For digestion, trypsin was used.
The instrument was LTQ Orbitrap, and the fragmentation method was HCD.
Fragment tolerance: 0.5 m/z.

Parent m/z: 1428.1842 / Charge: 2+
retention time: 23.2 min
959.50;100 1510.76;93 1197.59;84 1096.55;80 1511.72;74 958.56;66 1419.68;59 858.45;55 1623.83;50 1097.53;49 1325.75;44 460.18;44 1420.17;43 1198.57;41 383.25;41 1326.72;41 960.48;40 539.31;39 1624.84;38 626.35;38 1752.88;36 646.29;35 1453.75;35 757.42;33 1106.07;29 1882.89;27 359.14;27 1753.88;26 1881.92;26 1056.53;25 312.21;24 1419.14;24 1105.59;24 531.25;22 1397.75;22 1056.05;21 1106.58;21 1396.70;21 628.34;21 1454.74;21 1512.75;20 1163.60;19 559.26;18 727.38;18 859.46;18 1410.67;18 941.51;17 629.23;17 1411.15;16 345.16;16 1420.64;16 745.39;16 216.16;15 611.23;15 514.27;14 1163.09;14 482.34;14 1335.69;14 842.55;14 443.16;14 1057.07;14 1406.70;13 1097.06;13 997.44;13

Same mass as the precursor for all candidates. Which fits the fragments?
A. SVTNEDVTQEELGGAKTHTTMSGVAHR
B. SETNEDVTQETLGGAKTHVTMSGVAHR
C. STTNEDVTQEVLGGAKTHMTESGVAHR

Option: A; peptide: SVTNEDVTQEELGGAKTHTTMSGVAHR.

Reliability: 99%
Fragment assignments: 312.21: y2; 383.25: y3; 482.34: y4; 514.27: b5-NH3; 531.25: b5; 539.31: y5; 626.35: y6; 628.34: b6-H2O; 646.29: b6; 727.38: b7-H2O; 745.39: b7; 757.42: y7; 858.45: y8; 859.46: y8 iso1; 941.51: y9-H2O or y18++; 959.50: y9; 960.48: y9 iso1; 1056.05: y20++; 1096.55: y10; 1105.59: y21++; 1163.09: y22++; 1197.59: y11; 1198.57: y11 iso1; 1325.75: y12; 1326.72: y12 iso1; 1396.70: y13; 1397.75: y13 iso1; 1419.68: p-H2O++; 1420.17: p-NH3++; 1453.75: y14; 1454.74: y14 iso1; 1510.76: y15; 1511.72: y15 iso1; 1623.83: y16; 1624.84: y16 iso1; 1752.88: y17; 1753.88: y17 iso1; 1881.92: y18; 1882.89: y18 iso1